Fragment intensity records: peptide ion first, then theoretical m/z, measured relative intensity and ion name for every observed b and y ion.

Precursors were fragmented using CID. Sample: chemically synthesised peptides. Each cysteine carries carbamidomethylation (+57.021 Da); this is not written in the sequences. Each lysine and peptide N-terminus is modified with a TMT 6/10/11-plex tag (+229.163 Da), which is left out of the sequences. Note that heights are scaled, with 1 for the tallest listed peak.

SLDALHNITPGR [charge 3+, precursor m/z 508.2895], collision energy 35
175.119 0.020 "y1" | 329.193 0.170 "y3" | 397.717 0.520 "y7^2+" |
430.286 0.450 "b2" | 433.750 0.750 "b6^2+" | 454.259 0.020 "y8^2+" |
489.778 0.550 "y9^2+" | 490.772 0.730 "b7^2+" | 543.325 0.470 "y5" |
545.313 0.610 "b3" | 547.291 0.350 "y10^2+" | 597.838 0.080 "b9^2+" |
603.833 0.010 "y11^2+" | 616.350 0.280 "b4" | 657.368 1.000 "y6" |
674.875 0.040 "b11^2+" | 729.434 0.970 "b5" | 794.427 0.080 "y7" |
866.493 0.020 "b6"

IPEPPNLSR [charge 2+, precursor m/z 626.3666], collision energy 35
342.195 0.050 "y6^2+" | 343.254 0.480 "b1" | 569.350 0.390 "b3" |
666.402 0.030 "b4" | 683.383 0.590 "y6" | 877.498 0.020 "b6" |
909.479 1.000 "y8" | 990.582 0.010 "b7" | 1077.614 0.020 "b8"

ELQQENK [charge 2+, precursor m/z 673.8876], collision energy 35
359.213 0.798 "b1" | 374.214 0.048 "y4^2+" | 376.276 0.833 "y1" |
438.243 0.048 "y5^2+" | 472.297 0.607 "b2" | 490.319 0.607 "y2" |
494.785 0.060 "y6^2+" | 600.355 0.821 "b3" | 619.361 0.655 "y3" |
728.414 0.322 "b4" | 747.420 0.631 "y4" | 857.457 0.762 "b5" |
875.478 0.476 "y5" | 971.500 0.714 "b6" | 988.562 1.000 "y6"

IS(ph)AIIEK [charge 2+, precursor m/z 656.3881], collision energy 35
343.254 0.320 "b1" | 376.276 0.430 "y1" | 505.318 0.380 "y2" |
510.253 0.160 "b2" | 581.290 0.100 "b3" | 618.402 0.780 "y3" |
694.374 0.440 "b4" | 731.486 0.480 "y4" | 802.524 1.000 "y5" |
807.458 0.250 "b5" | 936.500 0.230 "b6" | 969.522 0.100 "y6"

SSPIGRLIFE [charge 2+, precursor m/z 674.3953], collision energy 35
295.129 0.220 "y2" | 317.202 0.250 "b1" | 404.234 0.340 "b2" |
408.213 0.020 "y3" | 414.250 0.620 "b6^2+" | 424.255 0.010 "y7^2+" |
470.793 0.390 "b7^2+" | 472.782 0.030 "y8^2+" | 501.287 0.030 "b3" |
516.298 0.010 "y9^2+" | 521.297 0.020 "y4" | 527.335 0.720 "b8^2+" |
600.869 1.000 "b9^2+" | 614.371 0.450 "b4" | 734.420 0.140 "y6" |
827.494 0.040 "b6" | 847.504 0.050 "y7" | 940.578 0.040 "b7" |
944.556 0.690 "y8" | 1031.588 0.400 "y9" | 1053.662 0.160 "b8" |
1200.730 0.030 "b9"

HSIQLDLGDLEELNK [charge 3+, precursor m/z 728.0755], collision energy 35
348.206 0.030 "b4^2+" | 367.229 0.010 "b1" | 376.276 0.130 "y1" |
404.748 0.010 "b5^2+" | 462.261 0.170 "b6^2+" | 490.319 0.550 "y2" |
518.803 0.060 "b7^2+" | 547.314 0.080 "b8^2+" | 567.345 0.030 "b3" |
573.814 0.010 "y8^2+" | 603.403 0.250 "y3" | 604.827 0.720 "b9^2+" |
630.356 0.030 "y9^2+" | 661.369 0.320 "b10^2+" | 687.869 0.010 "y10^2+" |
695.404 0.030 "b4" | 732.445 0.030 "y4" | 790.412 1.000 "b12^2+" |
808.488 0.050 "b5" | 846.954 0.950 "b13^2+" | 861.488 0.180 "y5" |
903.975 0.360 "b14^2+" | 923.515 0.070 "b6" | 974.572 0.030 "y6" |
1036.599 0.050 "b7" | 1089.599 0.020 "y7" | 1093.620 0.020 "b8" |
1146.620 0.030 "y8" | 1208.647 0.030 "b9" | 1321.731 0.020 "b10"

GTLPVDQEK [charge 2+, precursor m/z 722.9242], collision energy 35
287.192 0.050 "b1" | 376.276 0.220 "y1" | 388.239 0.300 "b2" |
472.766 0.010 "y6^2+" | 501.323 0.470 "b3" | 505.318 0.070 "y2" |
598.376 0.030 "b4" | 633.377 0.940 "y3" | 697.445 0.090 "b5" |
748.404 0.120 "y4" | 812.472 1.000 "b6" | 847.472 0.040 "y5" |
940.530 0.050 "b7" | 944.525 0.800 "y6" | 1057.609 0.080 "y7" |
1069.573 0.110 "b8" | 1158.657 0.040 "y8"

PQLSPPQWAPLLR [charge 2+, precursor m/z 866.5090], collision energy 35
455.282 0.300 "b2" | 498.340 0.130 "y4" | 539.314 0.020 "y9^2+" |
568.366 0.340 "b3" | 569.377 0.110 "y5" | 655.398 0.640 "b4" |
752.450 0.020 "b5" | 755.456 0.060 "y6" | 849.503 0.020 "b6" |
883.515 0.020 "y7" | 977.562 0.090 "b7" | 980.568 0.100 "y8" |
1077.620 1.000 "y9" | 1163.641 0.090 "b8" | 1164.652 0.480 "y10" |
1234.678 0.240 "b9" | 1277.736 0.140 "y11" | 1405.795 0.030 "y12" |
1444.815 0.020 "b11" | 1557.899 0.080 "b12"

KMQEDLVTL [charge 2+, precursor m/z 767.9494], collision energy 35
488.289 0.040 "b4^2+" | 545.802 0.740 "b5^2+" | 587.428 0.020 "b1" |
602.344 0.660 "b6^2+" | 651.878 1.000 "b7^2+" | 702.402 0.320 "b8^2+" |
1090.597 0.020 "b5" | 1203.681 0.030 "b6" | 1302.749 0.030 "b7"